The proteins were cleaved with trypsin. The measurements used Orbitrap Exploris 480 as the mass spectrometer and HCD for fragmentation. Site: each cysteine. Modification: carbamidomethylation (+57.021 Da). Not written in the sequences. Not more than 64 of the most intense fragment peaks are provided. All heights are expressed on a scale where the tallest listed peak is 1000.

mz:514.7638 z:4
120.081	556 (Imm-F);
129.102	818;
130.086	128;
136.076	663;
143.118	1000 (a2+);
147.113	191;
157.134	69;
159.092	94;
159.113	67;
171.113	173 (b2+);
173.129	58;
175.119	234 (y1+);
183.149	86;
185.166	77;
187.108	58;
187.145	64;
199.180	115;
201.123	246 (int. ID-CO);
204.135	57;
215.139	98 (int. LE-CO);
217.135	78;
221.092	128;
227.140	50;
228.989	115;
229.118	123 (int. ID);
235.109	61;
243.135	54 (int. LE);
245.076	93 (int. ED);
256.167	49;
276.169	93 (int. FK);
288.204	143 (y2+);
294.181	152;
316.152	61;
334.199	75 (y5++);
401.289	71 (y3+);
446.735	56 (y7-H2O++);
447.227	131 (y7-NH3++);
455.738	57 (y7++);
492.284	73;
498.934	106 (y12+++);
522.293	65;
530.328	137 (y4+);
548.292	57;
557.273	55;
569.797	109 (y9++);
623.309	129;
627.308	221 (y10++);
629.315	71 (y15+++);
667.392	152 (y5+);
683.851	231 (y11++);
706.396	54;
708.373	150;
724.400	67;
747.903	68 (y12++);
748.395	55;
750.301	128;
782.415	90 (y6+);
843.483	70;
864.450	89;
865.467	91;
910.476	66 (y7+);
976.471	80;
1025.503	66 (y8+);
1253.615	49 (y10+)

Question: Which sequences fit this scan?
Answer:
- GLEDFKIDLDQDHELLR | 99%

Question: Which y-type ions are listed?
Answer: y1, y2, y3, y4, y5, y6, y7, y8, y9, y10, y11, y12 and y15.